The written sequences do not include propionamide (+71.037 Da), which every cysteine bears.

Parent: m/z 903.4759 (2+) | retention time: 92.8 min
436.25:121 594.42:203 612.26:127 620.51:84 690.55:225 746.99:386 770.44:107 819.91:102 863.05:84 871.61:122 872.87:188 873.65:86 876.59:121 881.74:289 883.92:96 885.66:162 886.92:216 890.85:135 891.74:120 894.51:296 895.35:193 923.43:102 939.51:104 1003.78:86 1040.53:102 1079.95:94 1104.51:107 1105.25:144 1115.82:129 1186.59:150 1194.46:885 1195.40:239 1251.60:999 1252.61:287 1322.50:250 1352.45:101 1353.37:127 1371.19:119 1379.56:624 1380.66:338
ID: ITVIGAGPGGYEAAIM[+15.9949]AAK
How sure: 0.99
Mods: oxidation on M16
Formula: C80H132N20O25S
Theoretical neutral mass: 1804.9393 Da
Precursor error: -1.1 ppm
Intensity explained: 63%
Backbone bonds with an ion: 8 of 18
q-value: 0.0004
Source protein: Dihydrolipoyl dehydrogenase (lpdA, A0A4P9CBA1)
Protein positions: 3-21
Stretches of unproven order: I1-V3, P8-G9, G10-A13, A14-I15, M16-K19
Explained peaks:
436.25 121 y4
594.42 203 b7-H2O
612.26 127 b7
620.51 84 y6
690.55 225 y15++
746.99 386 y16++
770.44 107 ?
819.91 102 ?
863.05 84 ?
871.61 122 ?
872.87 188 ?
873.65 86 ?
876.59 121 ?
881.74 289 ?
883.92 96 ?
885.66 162 ?
886.92 216 ?
890.85 135 ?
891.74 120 ?
894.51 296 p-H2O++
895.35 193 ?
923.43 102 ?
939.51 104 ?
1003.78 86 ?
1040.53 102 y10
1079.95 94 ?
1104.51 107 ?
1105.25 144 ?
1115.82 129 ?
1186.59 150 b13
1194.46 885 y12
1195.40 239 y12 M+1
1251.60 999 y13
1252.61 287 y13 M+1
1322.50 250 y14
1352.45 101 ?
1353.37 127 ?
1371.19 119 ?
1379.56 624 y15
1380.66 338 y15 M+1

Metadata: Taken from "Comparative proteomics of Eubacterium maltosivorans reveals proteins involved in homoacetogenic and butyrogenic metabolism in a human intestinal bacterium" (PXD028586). Sample: Eubacterium maltosivorans. Sample details: material: cells; time: late exponential phase. Protease used: trypsin. Peptides were fragmented with CID and the spectra were recorded on LTQ Orbitrap. Fragment masses are of low resolution, good to about 0.5 m/z.